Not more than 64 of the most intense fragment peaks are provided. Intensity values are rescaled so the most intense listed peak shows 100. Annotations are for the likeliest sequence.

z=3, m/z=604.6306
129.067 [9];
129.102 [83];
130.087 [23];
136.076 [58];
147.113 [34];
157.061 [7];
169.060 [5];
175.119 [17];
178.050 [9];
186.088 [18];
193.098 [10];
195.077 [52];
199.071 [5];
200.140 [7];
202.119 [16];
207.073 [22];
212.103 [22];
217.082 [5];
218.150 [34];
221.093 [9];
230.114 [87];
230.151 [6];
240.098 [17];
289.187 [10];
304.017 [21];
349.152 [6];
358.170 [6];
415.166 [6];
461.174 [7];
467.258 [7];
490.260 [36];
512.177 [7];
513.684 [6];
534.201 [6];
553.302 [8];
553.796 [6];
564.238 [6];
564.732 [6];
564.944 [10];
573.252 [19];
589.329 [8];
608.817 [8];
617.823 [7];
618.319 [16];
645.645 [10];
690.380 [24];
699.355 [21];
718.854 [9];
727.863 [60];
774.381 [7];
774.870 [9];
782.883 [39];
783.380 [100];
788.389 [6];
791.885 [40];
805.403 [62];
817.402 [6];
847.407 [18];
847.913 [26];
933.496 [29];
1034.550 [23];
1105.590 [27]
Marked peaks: 147.113 y1 +K, 218.150 y2 +A, 289.187 y3 +A, 202.119 y4(2+) +N, 490.260 y5 +S, 589.329 y6 +V, 690.380 y7 +T, 805.403 y8 +D, 933.496 y9 +K, 467.258 y9(2+), 1034.550 y10 +T, 1105.590 y11 +A, 553.302 y11(2+), 617.823 y12(2+) +E, 699.355 y13(2+) +Y, 727.863 y14(2+) +G, 791.885 y15(2+) +Q, 230.114 b2 +TQ, 358.170 b3 +Q, 129.102 y1-H2O, 130.087 y1-NH3, 200.140 y2-H2O, 788.389 y8-NH3, 608.817 y12-H2O(2+), 718.854 y14-H2O(2+), 782.883 y15-H2O(2+), 783.380 y15-NH3(2+), 847.407 y16-NH3(2+), 212.103 b2-H2O, 186.088 int(QG), 193.098 int(GY-CO), 199.071 int(DT-H2O), 217.082 int(DT), 221.093 int(GY), 230.151 int(TK), 349.152 int(QGY), 136.076 immonium Y, 847.913 y16-NH3(2+) isotope
Match: TQQGYEATKDTVSNAAK, 99%
Modified residues: none
Elemental formula: C75H122N22O30
Calculated mass: 1810.8697 Da
Matched intensity: 78%
Bonds covered: 15 of 16
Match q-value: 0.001
Neutral mass: 1810.870 Da
Order taken from the database: T1-Q2

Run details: Proteolytic enzyme: trypsin. Acquired on Q Exactive HF with HCD.